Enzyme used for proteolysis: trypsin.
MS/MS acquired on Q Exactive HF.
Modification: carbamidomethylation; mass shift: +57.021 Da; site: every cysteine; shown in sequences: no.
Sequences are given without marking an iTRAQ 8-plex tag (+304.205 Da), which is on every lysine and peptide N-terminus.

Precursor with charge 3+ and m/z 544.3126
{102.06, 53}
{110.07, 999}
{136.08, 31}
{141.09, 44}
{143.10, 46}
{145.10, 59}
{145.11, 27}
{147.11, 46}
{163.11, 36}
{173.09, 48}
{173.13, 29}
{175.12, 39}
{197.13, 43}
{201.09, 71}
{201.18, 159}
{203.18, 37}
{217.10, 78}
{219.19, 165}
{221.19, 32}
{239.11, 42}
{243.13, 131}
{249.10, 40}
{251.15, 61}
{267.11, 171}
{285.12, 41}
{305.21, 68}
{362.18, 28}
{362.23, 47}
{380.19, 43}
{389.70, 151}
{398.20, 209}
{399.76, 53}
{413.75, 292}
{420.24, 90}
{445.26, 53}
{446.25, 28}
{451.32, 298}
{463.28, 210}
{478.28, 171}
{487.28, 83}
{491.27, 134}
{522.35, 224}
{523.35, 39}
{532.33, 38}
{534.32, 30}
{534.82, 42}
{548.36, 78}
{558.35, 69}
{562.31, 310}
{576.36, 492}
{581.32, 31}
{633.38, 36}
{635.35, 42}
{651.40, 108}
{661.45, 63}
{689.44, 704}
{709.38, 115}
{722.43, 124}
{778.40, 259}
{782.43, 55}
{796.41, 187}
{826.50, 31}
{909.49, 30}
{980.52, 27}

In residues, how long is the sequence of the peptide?
Residue count: 10.

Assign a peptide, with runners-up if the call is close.
DAAFSLAEAK (prob. 99%)

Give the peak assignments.
E immonium 102.06; b1 420.24; y1 451.32; a2 463.28; b2 491.27; y2 522.35; a3 534.32; b3 562.31; y3-H2O 633.38; y3 651.40; b4 709.38; y4 722.43; b5-H2O 778.40; b5 796.41; b6 909.49; b7 980.52

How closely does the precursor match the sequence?
Error in ppm: -1.7 (calculated m/z 544.3135).

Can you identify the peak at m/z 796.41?
Ion: b5. m/z: 796.41. Corresponds to the first 5 residues (DAAFS), charge 1+.

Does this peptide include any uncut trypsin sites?
None.